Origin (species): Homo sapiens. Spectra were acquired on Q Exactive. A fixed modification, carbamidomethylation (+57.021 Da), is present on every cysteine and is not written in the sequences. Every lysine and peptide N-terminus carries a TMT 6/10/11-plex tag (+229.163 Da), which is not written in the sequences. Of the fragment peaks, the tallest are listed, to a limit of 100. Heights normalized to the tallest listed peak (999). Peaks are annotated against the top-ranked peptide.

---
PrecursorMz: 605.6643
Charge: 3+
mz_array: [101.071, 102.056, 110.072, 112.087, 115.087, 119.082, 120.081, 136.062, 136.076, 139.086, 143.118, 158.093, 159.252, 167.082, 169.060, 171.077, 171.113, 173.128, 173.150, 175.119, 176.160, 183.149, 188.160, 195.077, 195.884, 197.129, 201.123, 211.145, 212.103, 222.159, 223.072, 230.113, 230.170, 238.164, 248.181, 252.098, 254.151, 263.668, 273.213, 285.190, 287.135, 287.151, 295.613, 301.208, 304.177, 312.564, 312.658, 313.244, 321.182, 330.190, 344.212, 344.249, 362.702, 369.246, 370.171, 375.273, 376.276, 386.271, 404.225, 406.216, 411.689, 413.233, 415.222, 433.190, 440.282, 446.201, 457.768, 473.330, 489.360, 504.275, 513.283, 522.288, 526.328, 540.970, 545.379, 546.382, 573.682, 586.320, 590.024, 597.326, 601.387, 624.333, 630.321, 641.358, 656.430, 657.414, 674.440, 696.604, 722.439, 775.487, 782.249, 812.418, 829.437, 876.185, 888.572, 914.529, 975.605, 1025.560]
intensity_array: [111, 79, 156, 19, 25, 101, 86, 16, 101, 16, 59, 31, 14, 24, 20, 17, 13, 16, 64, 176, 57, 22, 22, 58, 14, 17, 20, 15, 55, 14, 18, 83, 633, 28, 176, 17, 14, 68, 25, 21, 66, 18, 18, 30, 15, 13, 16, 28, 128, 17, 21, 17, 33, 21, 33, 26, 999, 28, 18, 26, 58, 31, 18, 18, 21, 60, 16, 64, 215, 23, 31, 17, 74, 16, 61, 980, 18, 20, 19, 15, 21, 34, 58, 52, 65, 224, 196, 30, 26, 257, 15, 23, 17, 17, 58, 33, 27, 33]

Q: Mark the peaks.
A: 376.276 = y1 +K, 489.360 = y2 +L, 546.382 = y3 +G, 674.440 = y4 +Q, 775.487 = y5 +T, 888.572 = y6 +L, 975.605 = y7 +S, 386.271 = b1 +R, 312.658 = b3²⁺ +AS[Phospho], 370.171 = b4²⁺ +D, 656.430 = y4-H2O, 657.414 = y4-NH3, 440.282 = b2-NH3, 526.328 = b3-H3PO4, 263.668 = b3-H3PO4²⁺, 641.358 = b4-H3PO4, 321.182 = b4-H3PO4²⁺, 411.689 = b5-H2O²⁺, 829.437 = b6-H3PO4, 415.222 = b6-H3PO4²⁺, 522.288 = b8-H3PO4²⁺, 586.320 = b9-H3PO4²⁺, 143.118 = internal-GL-CO, 171.113 = internal-GL, 173.128 = internal-SL-CO, 201.123 = internal-SL, 212.103 = internal-TQ-H2O, 230.113 = internal-TQ, 287.135 = internal-TQG, 101.071 = Imm-Q, 112.087 = Imm-R-NH3, 230.170 = cleaved tag

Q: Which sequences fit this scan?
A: RAS[Phospho]DTSLTQGLK
Chance of being right: 0.99

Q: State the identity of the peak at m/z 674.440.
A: That's y4 at m/z 674.440, in other words the last 4 residues (QGLK), charge 1+.